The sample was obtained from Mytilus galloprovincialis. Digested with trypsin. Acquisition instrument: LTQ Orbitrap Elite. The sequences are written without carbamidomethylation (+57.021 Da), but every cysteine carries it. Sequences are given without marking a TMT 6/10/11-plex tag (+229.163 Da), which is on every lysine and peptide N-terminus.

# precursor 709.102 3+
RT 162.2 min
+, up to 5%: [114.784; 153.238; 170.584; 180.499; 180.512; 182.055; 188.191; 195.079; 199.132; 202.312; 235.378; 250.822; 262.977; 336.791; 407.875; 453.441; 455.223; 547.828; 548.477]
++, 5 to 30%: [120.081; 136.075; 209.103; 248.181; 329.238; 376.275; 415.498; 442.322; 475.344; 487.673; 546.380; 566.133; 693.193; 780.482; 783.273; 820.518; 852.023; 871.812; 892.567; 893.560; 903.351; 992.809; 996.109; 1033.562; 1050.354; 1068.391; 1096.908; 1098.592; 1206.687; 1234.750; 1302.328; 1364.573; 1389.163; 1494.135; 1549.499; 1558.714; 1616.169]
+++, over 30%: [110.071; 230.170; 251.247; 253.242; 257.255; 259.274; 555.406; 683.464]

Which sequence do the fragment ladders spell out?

Neutral precursor mass: 2124.284 Da, from m/z 709.102 at charge 3+.

The y ions, taken from the C-terminus, build up from water plus a proton (19.018):
y1 376.275: +357.257 = K(+229.16)
y2 475.344: +99.069 = V
y3 546.380: +71.036 = A
y5 780.482: +234.102 = possibly A + Y, or F + S, or H + P
y6 893.560: +113.078 = L/I
From the last y ion to the whole peptide (MH+): 1231.73 = an unread stretch

With a proton (1.007) as the starting point, the b ladder from the N-terminus reads:
b1 329.238: +328.231 = V with the terminal +229.16
b2 442.322: +113.084 = L/I
b3 555.406: +113.084 = L/I
b4 683.464: +128.058 = Q
b5 820.518: +137.054 = H

Across the two ladders, b 820.518 to the complement of y 893.560: 412.22 = an unread stretch

Putting the steps together: VLLQH[gap 412.22]L[gap 234.102]AVK. This is not a full sequence. L is written for L/I.

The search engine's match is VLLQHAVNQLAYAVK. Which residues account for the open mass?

The gap of 412.22 is AVNQ, calculated 412.207.
The gap of 234.102 is AY, calculated 234.100.
The peptide's calculated mass is 2124.282 Da.

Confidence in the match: 0.99
What each peak is:
110.071: imm(H)
136.075: imm(Y)
209.103: int HA
230.170: intact tag
329.238: b1
376.275: y1
442.322: b2
475.344: y2
546.380: y3
555.406: b3
683.464: b4
780.482: y5
820.518: b5
893.560: y6